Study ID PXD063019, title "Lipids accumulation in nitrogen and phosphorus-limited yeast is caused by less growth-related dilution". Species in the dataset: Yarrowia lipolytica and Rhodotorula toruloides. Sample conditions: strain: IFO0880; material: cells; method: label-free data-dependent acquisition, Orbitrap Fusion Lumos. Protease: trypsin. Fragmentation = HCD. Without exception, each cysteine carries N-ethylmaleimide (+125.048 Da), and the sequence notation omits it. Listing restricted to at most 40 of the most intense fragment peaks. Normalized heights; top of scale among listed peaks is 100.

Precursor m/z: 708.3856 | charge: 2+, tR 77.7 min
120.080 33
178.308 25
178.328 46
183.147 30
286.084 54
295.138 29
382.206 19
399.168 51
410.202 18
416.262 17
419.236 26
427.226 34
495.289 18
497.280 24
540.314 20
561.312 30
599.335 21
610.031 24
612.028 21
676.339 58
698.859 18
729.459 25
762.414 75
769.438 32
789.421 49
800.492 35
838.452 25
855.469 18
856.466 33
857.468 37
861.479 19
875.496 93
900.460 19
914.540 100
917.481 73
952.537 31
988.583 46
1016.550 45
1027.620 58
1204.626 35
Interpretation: EAGMINASLLALGR [90%]
Mods: none; Monoisotopic mass: 1414.7602 Da; Error: -2.5 ppm; Share of listed intensity explained: 18%; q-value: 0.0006
Fragment ions:
416.262 y4
729.459 y7 +SLL
800.492 y8 +A
914.540 y9 +N
1027.620 y10 +I
599.335 y12-H2O^2
Further peaks fit a co-eluting peptide: GCIVQIDAAPFR, charge 2, m/z 707.86; its peaks: b2 286.084, b3 399.168, y3 419.236, y5 561.312, y6 676.339, y7 789.421, y8 917.481, y9 1016.550